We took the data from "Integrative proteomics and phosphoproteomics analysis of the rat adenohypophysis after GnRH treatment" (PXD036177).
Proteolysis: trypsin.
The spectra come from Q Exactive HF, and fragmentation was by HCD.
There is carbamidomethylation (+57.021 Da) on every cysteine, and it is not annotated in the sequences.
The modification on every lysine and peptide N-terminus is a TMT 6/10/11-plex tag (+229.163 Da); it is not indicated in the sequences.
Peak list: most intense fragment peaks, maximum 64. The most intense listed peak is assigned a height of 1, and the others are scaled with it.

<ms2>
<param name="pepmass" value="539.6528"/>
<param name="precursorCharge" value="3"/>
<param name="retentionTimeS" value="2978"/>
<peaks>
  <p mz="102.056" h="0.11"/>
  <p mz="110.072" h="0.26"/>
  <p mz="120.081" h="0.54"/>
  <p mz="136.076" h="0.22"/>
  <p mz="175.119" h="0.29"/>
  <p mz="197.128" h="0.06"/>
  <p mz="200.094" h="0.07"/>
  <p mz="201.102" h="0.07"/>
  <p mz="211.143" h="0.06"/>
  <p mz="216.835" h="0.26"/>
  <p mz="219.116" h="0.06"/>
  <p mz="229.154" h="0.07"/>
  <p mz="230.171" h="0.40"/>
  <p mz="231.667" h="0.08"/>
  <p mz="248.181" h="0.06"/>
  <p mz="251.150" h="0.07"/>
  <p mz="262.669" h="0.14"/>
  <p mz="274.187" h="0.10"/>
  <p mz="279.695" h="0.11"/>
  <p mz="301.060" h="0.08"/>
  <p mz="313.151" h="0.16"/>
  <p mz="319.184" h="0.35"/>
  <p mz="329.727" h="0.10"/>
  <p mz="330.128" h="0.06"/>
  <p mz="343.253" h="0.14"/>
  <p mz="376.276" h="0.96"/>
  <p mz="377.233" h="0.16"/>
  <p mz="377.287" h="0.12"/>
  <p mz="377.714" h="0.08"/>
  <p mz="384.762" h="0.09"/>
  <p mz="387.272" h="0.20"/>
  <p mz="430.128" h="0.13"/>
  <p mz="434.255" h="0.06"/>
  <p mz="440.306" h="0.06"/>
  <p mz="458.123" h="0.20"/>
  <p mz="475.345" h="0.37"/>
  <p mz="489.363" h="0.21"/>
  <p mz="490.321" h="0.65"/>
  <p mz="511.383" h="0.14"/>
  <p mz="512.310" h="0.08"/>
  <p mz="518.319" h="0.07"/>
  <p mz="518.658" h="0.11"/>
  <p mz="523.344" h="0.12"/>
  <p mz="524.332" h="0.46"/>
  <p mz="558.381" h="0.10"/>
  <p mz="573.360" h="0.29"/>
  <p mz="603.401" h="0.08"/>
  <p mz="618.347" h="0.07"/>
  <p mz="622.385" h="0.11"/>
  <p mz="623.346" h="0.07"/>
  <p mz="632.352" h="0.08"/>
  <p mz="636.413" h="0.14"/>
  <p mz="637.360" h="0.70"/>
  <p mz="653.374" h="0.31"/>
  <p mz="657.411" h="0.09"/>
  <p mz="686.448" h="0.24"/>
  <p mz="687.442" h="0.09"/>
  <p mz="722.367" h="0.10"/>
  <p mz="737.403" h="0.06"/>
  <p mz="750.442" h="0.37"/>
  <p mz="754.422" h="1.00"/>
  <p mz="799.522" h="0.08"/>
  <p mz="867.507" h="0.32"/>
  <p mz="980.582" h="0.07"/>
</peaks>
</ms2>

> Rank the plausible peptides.
FIM[Oxidation]ILTEHLVR 99%

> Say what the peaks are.
imm. E = 102.056 | imm. H = 110.072 | imm. F = 120.081 | y1+ = 175.119 | intact tag = 230.171 | internal-HL = 251.150 | y4++ = 262.669 | y2+ = 274.187 | b1+ = 377.233 | y6++ = 377.714 | y3+ = 387.272 | y7++ = 434.255 | b2+ = 490.321 | parent-CH4SO+++ = 518.319 | parent-CH4SO+++ isotope = 518.658 | y4+ = 524.332 | b3-CH4SO+ = 573.360 | b3+ = 637.360 | y5+ = 653.374 | b4-CH4SO+ = 686.448 | y6-NH3+ = 737.403 | b4+ = 750.442 | y6+ = 754.422 | b5-CH4SO+ = 799.522 | y7+ = 867.507 | y8+ = 980.582

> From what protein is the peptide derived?
Nuclear cap-binding protein subunit 1 (Ncbp1, Q56A27), residues 717 to 727.

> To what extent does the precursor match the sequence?
m/z calculated: 539.6514. Resulting error: +2.7 ppm.

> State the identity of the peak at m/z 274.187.
For m/z 274.187, the assignment is y2+: the last 2 residues (VR), charge 1+.